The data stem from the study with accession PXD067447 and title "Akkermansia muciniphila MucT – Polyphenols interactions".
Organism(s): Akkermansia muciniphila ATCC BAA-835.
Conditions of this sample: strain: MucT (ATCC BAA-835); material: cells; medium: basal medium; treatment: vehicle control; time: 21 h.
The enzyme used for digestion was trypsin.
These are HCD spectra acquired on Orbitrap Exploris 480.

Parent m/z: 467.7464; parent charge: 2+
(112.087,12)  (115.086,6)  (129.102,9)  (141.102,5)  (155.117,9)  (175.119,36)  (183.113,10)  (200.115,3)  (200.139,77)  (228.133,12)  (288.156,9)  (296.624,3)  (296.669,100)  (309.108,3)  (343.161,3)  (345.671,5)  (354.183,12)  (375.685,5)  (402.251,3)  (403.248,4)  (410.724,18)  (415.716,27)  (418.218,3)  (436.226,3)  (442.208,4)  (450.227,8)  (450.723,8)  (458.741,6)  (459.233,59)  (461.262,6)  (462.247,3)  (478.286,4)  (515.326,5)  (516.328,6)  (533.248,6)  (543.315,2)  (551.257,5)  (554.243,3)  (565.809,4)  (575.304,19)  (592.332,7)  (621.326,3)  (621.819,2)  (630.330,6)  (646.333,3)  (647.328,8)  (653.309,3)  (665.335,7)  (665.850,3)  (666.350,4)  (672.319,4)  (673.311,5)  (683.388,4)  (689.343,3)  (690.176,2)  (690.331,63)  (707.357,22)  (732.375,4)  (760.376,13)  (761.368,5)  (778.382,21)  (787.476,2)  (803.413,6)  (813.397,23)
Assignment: NIDNFRR
Est. probability: 99%
Lower-ranked matches: none found
Modifications: none
Formula: C39H63N15O12
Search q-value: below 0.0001
Observed mass: 933.478 Da
Residues whose order the peaks leave open: F5-R6
What each peak is:
(112.087,12)[imm R-NH3]  (115.086,6)[?]  (129.102,9)[?]  (141.102,5)[?]  (155.117,9)[?]  (175.119,36)[y1]  (183.113,10)[?]  (200.115,3)[?]  (200.139,77)[a2]  (228.133,12)[b2]  (288.156,9)[y4-NH3²⁺]  (296.624,3)[?]  (296.669,100)[y4²⁺]  (309.108,3)[?]  (343.161,3)[b3]  (345.671,5)[y5-NH3²⁺]  (354.183,12)[y5²⁺]  (375.685,5)[?]  (402.251,3)[?]  (403.248,4)[?]  (410.724,18)[y6²⁺]  (415.716,27)[?]  (418.218,3)[internal NFR]  (436.226,3)[?]  (442.208,4)[?]  (450.227,8)[?]  (450.723,8)[?]  (458.741,6)[p-H2O²⁺]  (459.233,59)[p-NH3²⁺]  (461.262,6)[y3-NH3]  (462.247,3)[?]  (478.286,4)[y3]  (515.326,5)[?]  (516.328,6)[?]  (533.248,6)[internal DNFR]  (543.315,2)[?]  (551.257,5)[?]  (554.243,3)[?]  (565.809,4)[?]  (575.304,19)[y4-NH3]  (592.332,7)[y4]  (621.326,3)[?]  (621.819,2)[?]  (630.330,6)[?]  (646.333,3)[?]  (647.328,8)[?]  (653.309,3)[?]  (665.335,7)[?]  (665.850,3)[?]  (666.350,4)[?]  (672.319,4)[?]  (673.311,5)[?]  (683.388,4)[?]  (689.343,3)[y5-H2O]  (690.176,2)[?]  (690.331,63)[y5-NH3]  (707.357,22)[y5]  (732.375,4)[a6]  (760.376,13)[b6]  (761.368,5)[?]  (778.382,21)[?]  (787.476,2)[?]  (803.413,6)[y6-NH3]  (813.397,23)[?]